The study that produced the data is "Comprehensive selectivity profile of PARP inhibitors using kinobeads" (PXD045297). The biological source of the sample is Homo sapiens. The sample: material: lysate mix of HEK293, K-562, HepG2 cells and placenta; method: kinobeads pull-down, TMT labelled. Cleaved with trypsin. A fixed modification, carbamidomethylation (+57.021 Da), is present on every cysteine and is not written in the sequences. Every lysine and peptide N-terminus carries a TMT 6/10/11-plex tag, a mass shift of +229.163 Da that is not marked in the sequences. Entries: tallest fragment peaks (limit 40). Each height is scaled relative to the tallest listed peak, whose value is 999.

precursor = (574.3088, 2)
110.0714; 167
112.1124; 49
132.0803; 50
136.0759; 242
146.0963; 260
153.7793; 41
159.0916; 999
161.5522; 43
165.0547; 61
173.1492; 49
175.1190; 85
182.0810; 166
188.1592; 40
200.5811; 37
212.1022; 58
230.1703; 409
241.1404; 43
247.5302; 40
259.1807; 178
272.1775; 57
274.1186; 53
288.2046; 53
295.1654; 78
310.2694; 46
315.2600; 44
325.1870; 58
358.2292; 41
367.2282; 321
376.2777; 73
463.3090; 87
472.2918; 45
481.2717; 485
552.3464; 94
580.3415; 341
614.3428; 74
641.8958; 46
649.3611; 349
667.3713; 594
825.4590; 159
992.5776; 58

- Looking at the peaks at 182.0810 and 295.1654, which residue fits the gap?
  The distance between the peaks is 113.0844, which fits the residue mass of leucine or isoleucine (L/I), 113.0841.

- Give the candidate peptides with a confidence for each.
  HNVSWLY
P(correct): 99%
Alternative assignments: none

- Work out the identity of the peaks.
  imm H: 110.07
imm Y: 136.08
imm W: 159.09
y1: 182.08
tag ion: 230.17
internal SW: 274.12
y2: 295.17
b4-18^2: 325.19
b1: 367.23
b2: 481.27
a3: 552.35
b3: 580.34
b4-18: 649.36
b4: 667.37